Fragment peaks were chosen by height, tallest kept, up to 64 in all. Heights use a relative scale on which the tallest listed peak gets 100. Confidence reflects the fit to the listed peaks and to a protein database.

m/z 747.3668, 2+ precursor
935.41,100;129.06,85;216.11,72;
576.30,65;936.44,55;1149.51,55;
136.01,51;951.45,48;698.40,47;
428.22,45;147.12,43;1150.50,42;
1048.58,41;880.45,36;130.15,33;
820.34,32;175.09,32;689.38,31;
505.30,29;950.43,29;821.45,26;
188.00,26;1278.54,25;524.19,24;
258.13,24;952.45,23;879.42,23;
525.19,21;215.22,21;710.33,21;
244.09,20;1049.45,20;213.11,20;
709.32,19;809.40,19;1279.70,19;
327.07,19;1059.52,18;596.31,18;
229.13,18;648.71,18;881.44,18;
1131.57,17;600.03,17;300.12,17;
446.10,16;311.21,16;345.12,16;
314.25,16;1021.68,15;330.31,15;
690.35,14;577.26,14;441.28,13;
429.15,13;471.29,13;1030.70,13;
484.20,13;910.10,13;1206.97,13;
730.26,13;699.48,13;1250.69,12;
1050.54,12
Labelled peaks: y1 (175.09); y5 (505.30); y6 (576.30); y7 (689.38); y8 (820.34); y9 (935.41); y10 (1048.58); y11 (1149.51); y12 (1278.54); b2 (216.11); b3 (345.12); b4 (446.10); y2-NH3 (229.13); y11-H2O (1131.57); b3-H2O (327.07); b4-H2O (428.22); b10-NH3 (1059.52); a2 (188.00); y6 M+1 (577.26); y9 M+1 (936.44); y10 M+1 (1049.45); y11 M+1 (1150.50); y12 M+1 (1279.70)
Candidate sequences: {"NTETIDMIASATAR": 0.99}
Formula: C60H104N18O24S
Theoretical neutral mass: 1492.7192 Da
Precursor mass error: -0.1 ppm
Intensity explained: 46%
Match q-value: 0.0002
Neutral mass: 1492.719 Da
Residues whose order the peaks leave open: N1-T2, S10-A13

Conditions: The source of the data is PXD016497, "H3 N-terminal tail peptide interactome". The sample derives from Xenopus laevis. Recorded for this sample: material: egg extract; extract: biotinylated H3.3 N-terminal tail peptide pull-down, streptavidin beads. Enzyme used for proteolysis: trypsin. Fragmentation: HCD; instrument: Orbitrap Fusion. Fragment m/z values are accurate only to about 0.5.